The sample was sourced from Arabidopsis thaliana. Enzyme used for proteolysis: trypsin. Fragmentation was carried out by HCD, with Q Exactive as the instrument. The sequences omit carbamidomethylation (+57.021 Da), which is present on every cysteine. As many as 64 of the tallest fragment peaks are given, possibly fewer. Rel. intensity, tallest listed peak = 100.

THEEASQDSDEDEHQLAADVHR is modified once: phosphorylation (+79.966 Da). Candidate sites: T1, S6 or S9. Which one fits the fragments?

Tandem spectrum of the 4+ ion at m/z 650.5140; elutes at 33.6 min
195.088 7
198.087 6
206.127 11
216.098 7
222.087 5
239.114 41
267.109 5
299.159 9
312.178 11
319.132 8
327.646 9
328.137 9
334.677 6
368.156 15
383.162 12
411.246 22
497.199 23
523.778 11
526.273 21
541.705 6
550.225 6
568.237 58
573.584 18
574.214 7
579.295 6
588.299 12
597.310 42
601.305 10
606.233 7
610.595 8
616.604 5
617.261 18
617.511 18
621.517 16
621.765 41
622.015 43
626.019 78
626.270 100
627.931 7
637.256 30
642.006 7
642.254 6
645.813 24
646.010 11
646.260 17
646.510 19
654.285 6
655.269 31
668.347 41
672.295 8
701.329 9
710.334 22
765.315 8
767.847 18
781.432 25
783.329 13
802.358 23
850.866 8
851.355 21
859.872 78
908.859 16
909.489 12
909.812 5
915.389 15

Agreement with b6 at 655.269, b7 at 783.329 and y15²⁺ at 908.859 is found for S9 but not for S6. Putting the modification on S9 matches b2 at 239.114, b5 at 568.237 and b6 at 655.269; putting it on T1 does not. The modification resides on S9; written in full, THEEASQDS(+79.97)DEDEHQLAADVHR.

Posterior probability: 99%
Peaks accounted for:
  198.087 internal SQ-H2O
  206.127 y3²⁺
  216.098 internal SQ
  239.114 b2
  267.109 internal HE
  299.159 y5²⁺
  312.178 y2
  319.132 b6-H2O²⁺
  328.137 b6²⁺
  334.677 y6²⁺
  368.156 b3
  383.162 b7-H2O²⁺
  411.246 y3
  497.199 b4
  523.778 y9²⁺
  526.273 y4
  541.705 b10-H3PO4²⁺
  550.225 b5-H2O
  568.237 b5
  579.295 y5-H2O
  588.299 y10²⁺
  597.310 y5
  626.019 p-H3PO4⁴⁺
  626.270 p-H3PO4⁴⁺ M+1
  637.256 b6-H2O
  645.813 y11²⁺
  646.010 p-H2O⁴⁺
  646.260 p-NH3⁴⁺
  646.510 p-NH3⁴⁺ M+1
  655.269 b6
  668.347 y6
  701.329 y12-H2O²⁺
  710.334 y12²⁺
  765.315 b7-H2O
  767.847 y13²⁺
  781.432 y7
  783.329 b7
  802.358 y14-H3PO4²⁺
  859.872 y15-H3PO4²⁺
  908.859 y15²⁺
  909.489 y8
  909.812 b15²⁺